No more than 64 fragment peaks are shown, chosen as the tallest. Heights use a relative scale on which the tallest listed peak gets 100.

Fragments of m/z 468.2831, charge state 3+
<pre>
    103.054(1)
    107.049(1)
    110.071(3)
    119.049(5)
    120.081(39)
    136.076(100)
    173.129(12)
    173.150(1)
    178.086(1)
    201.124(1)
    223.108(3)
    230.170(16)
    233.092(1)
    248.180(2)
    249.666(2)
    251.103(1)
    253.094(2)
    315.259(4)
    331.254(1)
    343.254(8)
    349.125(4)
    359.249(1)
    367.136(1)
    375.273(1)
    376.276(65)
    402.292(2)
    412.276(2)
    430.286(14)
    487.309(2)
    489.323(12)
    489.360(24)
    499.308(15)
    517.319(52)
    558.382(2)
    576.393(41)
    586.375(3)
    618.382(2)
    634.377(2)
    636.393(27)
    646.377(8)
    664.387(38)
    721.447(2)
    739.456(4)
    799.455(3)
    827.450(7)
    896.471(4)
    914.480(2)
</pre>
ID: (tmt)-LSSFYSLK(tmt)
ID confidence: 0.99
Also possible: none in contention
PTMs: a TMT 6/10/11-plex tag on the N-terminus and a TMT 6/10/11-plex tag on K8 | Formula: C61[13C]8H109N11[15N]2O17 | Calculated monoisotopic mass: 1401.8273 Da | Matched intensity: 94% | Bond coverage: 7 of 7 | Species: Homo sapiens | Measured neutral mass: 1401.827 Da
Marked peaks: 376.276 = y(1), 489.360 = y(2), 576.393 = y(3), 739.456 = y(4), 343.254 = b(1), 430.286 = b(2), 517.319 = b(3), 664.387 = b(4), 827.450 = b(5), 914.480 = b(6), 359.249 = y(1)-NH3, 558.382 = y(3)-H2O, 721.447 = y(4)-H2O, 412.276 = b(2)-H2O, 499.308 = b(3)-H2O, 646.377 = b(4)-H2O, 896.471 = b(6)-H2O, 315.259 = a(1), 402.292 = a(2), 489.323 = a(3), 636.393 = a(4), 799.455 = a(5), 173.129 = int(SL-CO), 201.124 = int(SL), 223.108 = int(YS-CO), 233.092 = int(YS-H2O), 251.103 = int(YS), 120.081 = immonium F, 136.076 = immonium Y, 230.170 = cleaved tag

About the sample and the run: Derived from Homo sapiens. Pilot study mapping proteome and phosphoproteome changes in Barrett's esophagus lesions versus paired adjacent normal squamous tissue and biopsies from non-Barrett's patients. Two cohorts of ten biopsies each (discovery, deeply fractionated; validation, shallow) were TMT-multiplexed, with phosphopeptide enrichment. Experimental condition: material: esophageal biopsy; multiplexed: Barrett's esophagus, paired adjacent normal and non-Barrett's control biopsies. enzyme=trypsin. The instrument was Q Exactive HF-X. Charge deconvolution was applied to those fragments whose charge was readable.